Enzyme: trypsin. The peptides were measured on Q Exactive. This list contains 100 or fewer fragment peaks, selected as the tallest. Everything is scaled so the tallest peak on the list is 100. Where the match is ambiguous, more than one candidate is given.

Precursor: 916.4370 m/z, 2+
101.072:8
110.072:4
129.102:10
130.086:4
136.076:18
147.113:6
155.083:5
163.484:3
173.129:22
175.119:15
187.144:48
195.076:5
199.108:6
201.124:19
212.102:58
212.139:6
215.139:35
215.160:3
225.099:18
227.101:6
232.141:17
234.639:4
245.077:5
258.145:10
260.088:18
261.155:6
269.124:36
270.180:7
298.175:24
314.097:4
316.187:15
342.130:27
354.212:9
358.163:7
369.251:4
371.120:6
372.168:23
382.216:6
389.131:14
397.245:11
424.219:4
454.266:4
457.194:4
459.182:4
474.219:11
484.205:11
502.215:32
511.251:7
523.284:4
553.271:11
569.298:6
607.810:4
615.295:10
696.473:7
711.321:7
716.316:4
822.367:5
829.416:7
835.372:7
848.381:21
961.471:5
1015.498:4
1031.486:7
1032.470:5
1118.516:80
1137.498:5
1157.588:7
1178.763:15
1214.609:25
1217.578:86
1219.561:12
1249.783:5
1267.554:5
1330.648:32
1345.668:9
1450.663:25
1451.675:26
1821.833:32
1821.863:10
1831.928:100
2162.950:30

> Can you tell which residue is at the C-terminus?
Arginine [R].

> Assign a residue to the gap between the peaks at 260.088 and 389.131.
The peaks are 129.043 apart, matching glutamate (E) with residue mass 129.043.

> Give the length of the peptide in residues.
The peptide has 17 residues.

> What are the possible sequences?
SGDELIVSSDLYGGTYR (firm)

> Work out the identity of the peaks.
136.076: imm. Y | 175.119: y1 | 260.088: b3 | 358.163: int. DEL | 371.120: b4-H2O | 389.131: b4 | 474.219: a5 | 484.205: b5-H2O | 502.215: b5 | 553.271: y5 | 615.295: b6 | 829.416: y7 | 1031.486: y9 | 1118.516: y10 | 1217.578: y11 | 1330.648: y12

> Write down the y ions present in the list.
y1, y5, y7, y9, y10, y11 and y12.

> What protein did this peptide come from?
Cystathionine gamma-synthase/O-acetylhomoserine (thiol)-lyase (metI, O31631), residues 89 to 105.